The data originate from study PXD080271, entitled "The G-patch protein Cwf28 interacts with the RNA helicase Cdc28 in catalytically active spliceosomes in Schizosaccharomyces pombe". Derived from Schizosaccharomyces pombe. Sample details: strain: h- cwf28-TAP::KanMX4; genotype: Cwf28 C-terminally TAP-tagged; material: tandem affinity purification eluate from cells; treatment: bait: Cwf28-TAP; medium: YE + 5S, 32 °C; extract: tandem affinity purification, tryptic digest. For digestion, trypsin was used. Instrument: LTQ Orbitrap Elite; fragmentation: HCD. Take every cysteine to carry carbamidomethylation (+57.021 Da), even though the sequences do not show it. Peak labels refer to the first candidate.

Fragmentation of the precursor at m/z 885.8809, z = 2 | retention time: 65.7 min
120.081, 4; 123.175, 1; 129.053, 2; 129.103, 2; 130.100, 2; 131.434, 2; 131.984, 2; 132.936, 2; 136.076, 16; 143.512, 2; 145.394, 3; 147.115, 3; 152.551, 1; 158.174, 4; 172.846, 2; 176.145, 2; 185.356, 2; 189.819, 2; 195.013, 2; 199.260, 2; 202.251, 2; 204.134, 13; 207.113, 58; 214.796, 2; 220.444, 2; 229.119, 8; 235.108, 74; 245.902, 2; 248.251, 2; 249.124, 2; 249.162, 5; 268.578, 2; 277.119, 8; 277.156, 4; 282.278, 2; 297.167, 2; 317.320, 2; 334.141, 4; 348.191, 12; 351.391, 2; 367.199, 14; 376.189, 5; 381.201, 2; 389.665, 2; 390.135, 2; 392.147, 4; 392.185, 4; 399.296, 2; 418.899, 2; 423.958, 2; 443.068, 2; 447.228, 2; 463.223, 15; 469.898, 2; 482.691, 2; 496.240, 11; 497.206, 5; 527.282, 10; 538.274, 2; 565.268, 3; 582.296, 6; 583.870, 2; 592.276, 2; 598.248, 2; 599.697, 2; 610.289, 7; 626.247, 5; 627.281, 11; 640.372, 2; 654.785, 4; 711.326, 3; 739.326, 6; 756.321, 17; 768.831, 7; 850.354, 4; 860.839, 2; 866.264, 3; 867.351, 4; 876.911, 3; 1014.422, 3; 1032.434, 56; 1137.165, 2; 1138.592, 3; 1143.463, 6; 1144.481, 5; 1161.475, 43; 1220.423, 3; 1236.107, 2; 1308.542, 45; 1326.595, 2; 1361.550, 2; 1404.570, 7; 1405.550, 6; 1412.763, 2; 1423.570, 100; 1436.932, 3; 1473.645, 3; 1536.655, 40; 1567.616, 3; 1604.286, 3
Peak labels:
147.115 y1 +K
204.134 y2 +G
367.199 y3 +Y
496.240 y4 +E
627.281 y5 +M
756.321 y6 +E
1032.434 y8 +FE
1161.475 y9 +E
1308.542 y10 +F
1423.570 y11 +D
1536.655 y12 +I
768.831 y12^2+
850.354 y13^2+ +Y
235.108 b2 +AY
348.191 b3 +I
463.223 b4 +D
610.289 b5 +F
739.326 b6 +E
1144.481 b9 +FEE
1404.570 b11 +ME
1567.616 b12 +Y
129.103 y1-18
867.351 y7-18
1014.422 y8-18
1143.463 y9-18
1405.550 y11-18
592.276 b5-18
207.113 a2
582.296 a5
229.119 int(ID)
249.124 int(FE-28)
249.162 int(YI-28)
277.119 int(FE)
277.156 int(YI)
376.189 int(IDF)
390.135 int(EEM)
392.147 int(DFE)
392.185 int(YID)
120.081 imm(F)
136.076 imm(Y)
Possible identities: {"AYIDFEFEEMEYGK": "99%"}
Monoisotopic mass: 1769.7495 Da
Precursor error: -1.2 ppm
Explained intensity: 82%
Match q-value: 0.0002
Organism: Schizosaccharomyces pombe